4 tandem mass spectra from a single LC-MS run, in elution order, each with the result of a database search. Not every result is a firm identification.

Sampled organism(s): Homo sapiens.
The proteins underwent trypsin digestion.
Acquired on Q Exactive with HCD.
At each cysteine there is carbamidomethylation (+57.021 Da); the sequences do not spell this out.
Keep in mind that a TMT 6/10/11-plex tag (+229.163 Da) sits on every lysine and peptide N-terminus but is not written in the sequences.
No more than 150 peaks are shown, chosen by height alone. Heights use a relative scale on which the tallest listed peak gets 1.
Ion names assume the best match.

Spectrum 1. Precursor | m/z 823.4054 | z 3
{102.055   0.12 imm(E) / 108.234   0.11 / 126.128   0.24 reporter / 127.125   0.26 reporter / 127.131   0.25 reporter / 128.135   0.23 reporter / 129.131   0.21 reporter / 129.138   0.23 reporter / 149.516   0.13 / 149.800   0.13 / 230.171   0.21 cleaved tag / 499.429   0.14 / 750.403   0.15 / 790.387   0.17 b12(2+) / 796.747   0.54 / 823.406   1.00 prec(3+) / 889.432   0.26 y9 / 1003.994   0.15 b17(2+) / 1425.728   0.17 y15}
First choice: AVY[Phospho]EDRPPGSVVPTSAAEASR, about even, 60% or something else, about even, 40%
Precursor neutral mass: 2467.194 Da

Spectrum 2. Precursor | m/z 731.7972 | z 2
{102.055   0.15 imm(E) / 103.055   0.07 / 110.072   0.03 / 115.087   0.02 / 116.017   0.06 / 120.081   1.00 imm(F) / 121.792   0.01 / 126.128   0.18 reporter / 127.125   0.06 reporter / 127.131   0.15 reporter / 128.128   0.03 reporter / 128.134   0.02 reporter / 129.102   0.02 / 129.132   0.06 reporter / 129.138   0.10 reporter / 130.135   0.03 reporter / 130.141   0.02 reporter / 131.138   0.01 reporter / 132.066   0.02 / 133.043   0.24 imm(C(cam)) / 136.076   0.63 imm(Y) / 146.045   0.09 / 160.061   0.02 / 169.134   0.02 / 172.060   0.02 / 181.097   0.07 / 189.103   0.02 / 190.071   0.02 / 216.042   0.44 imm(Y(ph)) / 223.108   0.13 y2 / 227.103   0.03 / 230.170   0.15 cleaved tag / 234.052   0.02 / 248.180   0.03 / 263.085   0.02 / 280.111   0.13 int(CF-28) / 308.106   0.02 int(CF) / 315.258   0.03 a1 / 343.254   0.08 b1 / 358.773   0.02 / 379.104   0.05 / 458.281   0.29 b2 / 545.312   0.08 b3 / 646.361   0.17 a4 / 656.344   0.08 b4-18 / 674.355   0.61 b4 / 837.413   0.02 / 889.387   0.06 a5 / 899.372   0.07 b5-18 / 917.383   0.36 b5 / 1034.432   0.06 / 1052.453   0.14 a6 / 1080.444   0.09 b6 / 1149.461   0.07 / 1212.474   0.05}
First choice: LDSEY[Phospho]YCFG, highly likely, 95%
Theoretical neutral mass: 1461.5726 Da
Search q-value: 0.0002
Source protein: Leucine rich adaptor protein 1-like (LURAP1L, Q8IV03)
Precursor neutral mass: 1461.580 Da

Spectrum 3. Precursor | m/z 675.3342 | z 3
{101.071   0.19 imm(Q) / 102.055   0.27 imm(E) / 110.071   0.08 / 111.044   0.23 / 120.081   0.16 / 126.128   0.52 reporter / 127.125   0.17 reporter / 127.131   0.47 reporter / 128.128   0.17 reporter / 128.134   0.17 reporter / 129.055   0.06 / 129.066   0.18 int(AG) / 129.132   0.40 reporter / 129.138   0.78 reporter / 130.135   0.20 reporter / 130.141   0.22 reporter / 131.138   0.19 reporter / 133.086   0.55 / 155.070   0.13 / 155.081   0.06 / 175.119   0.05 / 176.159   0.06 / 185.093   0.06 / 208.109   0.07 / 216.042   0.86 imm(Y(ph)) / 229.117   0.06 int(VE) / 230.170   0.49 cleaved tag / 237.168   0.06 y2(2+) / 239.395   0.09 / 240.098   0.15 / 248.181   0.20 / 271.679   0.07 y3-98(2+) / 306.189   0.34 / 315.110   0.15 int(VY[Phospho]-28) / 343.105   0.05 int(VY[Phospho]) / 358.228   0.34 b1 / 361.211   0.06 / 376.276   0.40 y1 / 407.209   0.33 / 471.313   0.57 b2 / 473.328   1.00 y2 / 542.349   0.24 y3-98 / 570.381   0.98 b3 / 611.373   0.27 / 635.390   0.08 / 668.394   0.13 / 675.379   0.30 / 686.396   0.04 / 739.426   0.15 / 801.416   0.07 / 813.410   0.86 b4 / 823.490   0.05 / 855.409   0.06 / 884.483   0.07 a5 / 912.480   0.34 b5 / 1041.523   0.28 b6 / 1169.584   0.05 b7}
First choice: QLVY[Phospho]VEQAGSS[Phospho]PK, almost certain, 98%
Theoretical neutral mass: 2022.9834 Da
Source protein: Rho GTPase-activating protein 39 (ARHGAP39, Q9C0H5)
Precursor neutral mass: 2022.981 Da

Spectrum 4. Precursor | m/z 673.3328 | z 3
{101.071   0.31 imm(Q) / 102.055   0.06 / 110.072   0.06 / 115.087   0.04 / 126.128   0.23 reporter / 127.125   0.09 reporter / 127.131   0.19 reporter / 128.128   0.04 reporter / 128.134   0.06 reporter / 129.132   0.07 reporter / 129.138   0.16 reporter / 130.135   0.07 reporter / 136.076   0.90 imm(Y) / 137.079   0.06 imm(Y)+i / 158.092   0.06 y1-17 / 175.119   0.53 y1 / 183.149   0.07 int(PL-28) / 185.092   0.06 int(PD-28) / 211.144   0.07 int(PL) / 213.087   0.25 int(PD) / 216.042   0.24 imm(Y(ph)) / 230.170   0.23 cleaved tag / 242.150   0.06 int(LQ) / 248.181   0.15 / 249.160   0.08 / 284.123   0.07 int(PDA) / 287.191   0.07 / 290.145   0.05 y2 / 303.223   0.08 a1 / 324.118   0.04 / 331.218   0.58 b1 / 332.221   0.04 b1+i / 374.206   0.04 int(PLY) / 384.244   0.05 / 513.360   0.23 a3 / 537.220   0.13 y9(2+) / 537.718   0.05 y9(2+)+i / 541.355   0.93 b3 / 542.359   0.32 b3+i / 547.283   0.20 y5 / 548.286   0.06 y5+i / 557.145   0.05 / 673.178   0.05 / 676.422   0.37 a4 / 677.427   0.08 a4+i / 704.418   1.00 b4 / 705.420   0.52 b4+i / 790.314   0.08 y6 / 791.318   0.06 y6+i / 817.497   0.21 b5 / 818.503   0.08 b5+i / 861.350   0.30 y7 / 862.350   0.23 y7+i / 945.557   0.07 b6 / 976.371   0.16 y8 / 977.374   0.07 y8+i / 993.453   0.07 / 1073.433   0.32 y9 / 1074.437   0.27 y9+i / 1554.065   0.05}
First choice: TPLYLQPDAY[Phospho]GSLDR, almost certain, 99%
Theoretical neutral mass: 2016.9761 Da
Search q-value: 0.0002
Source protein: RelA-associated inhibitor (PPP1R13L, Q8WUF5)
Precursor neutral mass: 2016.977 Da